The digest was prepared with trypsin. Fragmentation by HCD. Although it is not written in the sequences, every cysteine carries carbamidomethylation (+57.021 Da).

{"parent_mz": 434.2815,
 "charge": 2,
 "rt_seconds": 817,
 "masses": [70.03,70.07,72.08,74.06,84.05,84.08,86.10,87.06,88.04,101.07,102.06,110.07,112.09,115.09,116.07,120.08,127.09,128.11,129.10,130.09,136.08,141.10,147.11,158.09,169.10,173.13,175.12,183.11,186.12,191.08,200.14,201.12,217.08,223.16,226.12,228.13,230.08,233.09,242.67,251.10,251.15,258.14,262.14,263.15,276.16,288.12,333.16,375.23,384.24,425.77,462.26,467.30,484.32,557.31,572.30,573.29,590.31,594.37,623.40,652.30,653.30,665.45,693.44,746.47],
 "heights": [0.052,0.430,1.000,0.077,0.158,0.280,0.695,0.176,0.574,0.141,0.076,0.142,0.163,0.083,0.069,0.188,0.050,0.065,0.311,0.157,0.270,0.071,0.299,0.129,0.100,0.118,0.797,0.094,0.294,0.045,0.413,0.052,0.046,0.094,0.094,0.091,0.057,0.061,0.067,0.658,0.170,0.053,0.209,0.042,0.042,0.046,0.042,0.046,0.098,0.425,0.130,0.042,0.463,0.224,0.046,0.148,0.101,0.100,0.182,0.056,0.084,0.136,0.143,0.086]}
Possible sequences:
  NIRPLVR (prob. 0.70)
Precursor neutral mass: 866.548 Da
Fragment annotation: 175.12: y(1), 484.32: y(4), 242.67: y(4)²⁺, 228.13: b(2), 384.24: b(3), 594.37: b(5), 693.44: b(6), 158.09: y(1)-NH3, 467.30: y(4)-NH3, 623.40: y(5)-NH3, 87.06: a(1), 200.14: a(2), 665.45: a(6), 425.77: precursor-NH3²⁺, 70.07: immonium P, 72.08: immonium V, 86.10: immonium L/I, 112.09: immonium R-NH3